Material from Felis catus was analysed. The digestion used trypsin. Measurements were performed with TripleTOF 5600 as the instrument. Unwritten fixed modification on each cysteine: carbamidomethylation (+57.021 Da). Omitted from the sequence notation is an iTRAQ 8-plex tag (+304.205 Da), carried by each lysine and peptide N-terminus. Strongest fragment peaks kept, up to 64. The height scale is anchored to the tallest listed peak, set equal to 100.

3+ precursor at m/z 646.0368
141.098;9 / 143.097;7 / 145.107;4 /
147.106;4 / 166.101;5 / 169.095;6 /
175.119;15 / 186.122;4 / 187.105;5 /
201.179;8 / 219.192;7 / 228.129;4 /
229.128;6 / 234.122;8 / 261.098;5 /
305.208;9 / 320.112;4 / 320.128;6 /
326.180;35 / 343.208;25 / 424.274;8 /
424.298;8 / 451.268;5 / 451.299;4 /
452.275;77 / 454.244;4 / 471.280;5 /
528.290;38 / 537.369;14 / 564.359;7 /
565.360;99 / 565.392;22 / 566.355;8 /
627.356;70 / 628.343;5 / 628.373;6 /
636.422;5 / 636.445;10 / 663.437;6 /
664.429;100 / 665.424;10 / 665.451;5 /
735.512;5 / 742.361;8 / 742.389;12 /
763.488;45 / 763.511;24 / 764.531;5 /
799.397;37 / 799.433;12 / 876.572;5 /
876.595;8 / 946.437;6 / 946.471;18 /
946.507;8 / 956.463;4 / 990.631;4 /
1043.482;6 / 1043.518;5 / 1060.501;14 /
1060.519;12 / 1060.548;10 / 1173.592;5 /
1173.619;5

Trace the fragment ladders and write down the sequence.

The precursor, m/z 646.0368 with charge state 3+, has neutral mass 1935.089 Da.

y ions, from the C-terminus, starting at water plus a proton (19.018):
y1 175.119: +156.101 = R
y3 343.208: +168.089 = tentatively A + P, order unknown
y5 528.290: +185.082 = tentatively A + N, or G + Q, order unknown
y6 627.356: +99.066 = V
y7 742.389: +115.033 = D
y8 799.397: +57.008 = G
y9 946.471: +147.074 = F
y10 1060.519: +114.048 = N
y11 1173.592: +113.073 = L/I
From the last y ion to the whole peptide (MH+): 762.50 = residues not identified by this step

b ladder as read from the N-terminus, with a proton (1.007) as the base:
b1 452.275: +451.268 = F with the terminal +304.21
b2 565.360: +113.085 = L/I
b3 664.429: +99.069 = V
b4 763.511: +99.082 = V
b5 876.595: +113.084 = L/I
b6 990.631: +114.036 = N

Combined: FLVVLNFGDV(185.082 Da)(168.089 Da)R. These steps give only the mass of each gap. L = Leu or Ile.

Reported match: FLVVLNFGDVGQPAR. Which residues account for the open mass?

185.082: GQ, 185.080 by calculation
168.089: PA, 168.090 by calculation
Calculated mass 1935.088 Da; observed 1935.089 Da.

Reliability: 99%
Labelled peaks: internal-PA = 169.095; y(1) = 175.119; y(2)-NH3 = 229.128; y(3)-NH3 = 326.180; y(3) = 343.208; b(1) = 452.275; y(4)-NH3 = 454.244; y(5) = 528.290; a(2) = 537.369; b(2) = 565.360; y(6) = 627.356; a(3) = 636.445; b(3) = 664.429; y(7) = 742.389; b(4) = 763.511; y(8) = 799.397; b(5) = 876.595; y(9) = 946.471; b(6) = 990.631; y(10)-NH3 = 1043.482; y(10) = 1060.519; y(11) = 1173.592